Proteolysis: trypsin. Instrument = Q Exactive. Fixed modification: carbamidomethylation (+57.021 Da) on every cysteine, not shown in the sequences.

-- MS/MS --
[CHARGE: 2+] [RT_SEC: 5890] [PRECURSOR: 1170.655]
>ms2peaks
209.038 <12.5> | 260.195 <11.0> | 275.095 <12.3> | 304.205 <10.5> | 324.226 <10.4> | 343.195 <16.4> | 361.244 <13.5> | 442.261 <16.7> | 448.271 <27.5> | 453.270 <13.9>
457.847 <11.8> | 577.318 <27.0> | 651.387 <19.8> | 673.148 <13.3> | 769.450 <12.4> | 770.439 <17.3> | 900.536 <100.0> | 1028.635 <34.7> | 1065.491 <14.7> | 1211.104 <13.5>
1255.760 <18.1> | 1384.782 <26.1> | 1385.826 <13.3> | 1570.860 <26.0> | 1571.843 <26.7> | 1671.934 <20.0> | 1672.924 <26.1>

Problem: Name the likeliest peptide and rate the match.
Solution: LATGVGGLTWEQVKPLIESTLK (0.99)

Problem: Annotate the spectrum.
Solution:
260.195: y2
361.244: y3
448.271: y4
577.318: y5
900.536: y8
1028.635: y9
1255.760: y11
1384.782: y12
1570.860: y13
1671.934: y14
343.195: b4
442.261: b5
770.439: b9
651.387: b8-H2O
324.226: internal-PLI
453.270: internal-PLIE
1672.924: y14 M+1

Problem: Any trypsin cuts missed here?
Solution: None present.

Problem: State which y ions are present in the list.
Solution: y2, y3, y4, y5, y8, y9, y11, y12, y13 and y14.

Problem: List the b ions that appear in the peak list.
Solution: b4, b5 and b9.

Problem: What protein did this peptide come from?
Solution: Appr-1-p processing enzyme family protein (NITMOv2_0033, A0A0K2G7B8), residues 119 to 140.